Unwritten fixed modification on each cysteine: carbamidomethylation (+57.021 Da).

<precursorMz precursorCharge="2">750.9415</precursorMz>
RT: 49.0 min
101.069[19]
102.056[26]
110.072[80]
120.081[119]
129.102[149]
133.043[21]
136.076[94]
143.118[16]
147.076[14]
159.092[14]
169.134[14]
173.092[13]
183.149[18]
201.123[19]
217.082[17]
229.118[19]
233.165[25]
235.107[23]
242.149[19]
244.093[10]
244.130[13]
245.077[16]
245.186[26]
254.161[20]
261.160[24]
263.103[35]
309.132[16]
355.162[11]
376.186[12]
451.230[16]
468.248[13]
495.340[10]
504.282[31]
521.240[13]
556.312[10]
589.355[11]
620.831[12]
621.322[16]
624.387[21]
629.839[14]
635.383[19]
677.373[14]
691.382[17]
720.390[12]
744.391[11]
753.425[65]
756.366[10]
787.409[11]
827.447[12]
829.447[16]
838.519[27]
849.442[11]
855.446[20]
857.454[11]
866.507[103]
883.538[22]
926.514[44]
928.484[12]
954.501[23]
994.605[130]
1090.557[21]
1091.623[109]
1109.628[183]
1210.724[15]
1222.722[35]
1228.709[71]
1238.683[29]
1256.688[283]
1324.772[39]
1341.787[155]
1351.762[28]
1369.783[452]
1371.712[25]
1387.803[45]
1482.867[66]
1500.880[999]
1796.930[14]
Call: PRKIEEIKDFLL
Confidence in the match: 0.99
Mods: none
Elemental formula: C70H117N17O19
Theoretical neutral mass: 1499.8712 Da
Intensity explained: 69%
Bonds covered: 9 of 11
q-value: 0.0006
Protein match: Large ribosomal subunit protein eL38 (Rpl38, Q9JJI8)
Location: 2-13
Protein's organism: Mus musculus
Fragment ions:
  102.056 imm(E)
  120.081 imm(F)
  245.186 y2
  254.161 b2
  376.186 int. DFL
  495.340 b4
  504.282 int. IKDF
  624.387 b5
  635.383 y5
  753.425 b6
  838.519 a7
  866.507 b7
  994.605 b8
  1091.623 b9-18
  1109.628 b9
  1228.709 a10
  1238.683 b10-18
  1256.688 b10
  1341.787 a11
  1351.762 b11-18
  1369.783 b11
  1500.880 precursor

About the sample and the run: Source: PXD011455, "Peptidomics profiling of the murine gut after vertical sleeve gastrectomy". Species: Mus musculus. Experimental condition: extract: 80% acetonitrile supernatant, HLB solid phase extraction, reduced and alkylated peptides. Was there a digestion step? No, the peptides were measured without protease treatment. The measurements were made on Q Exactive.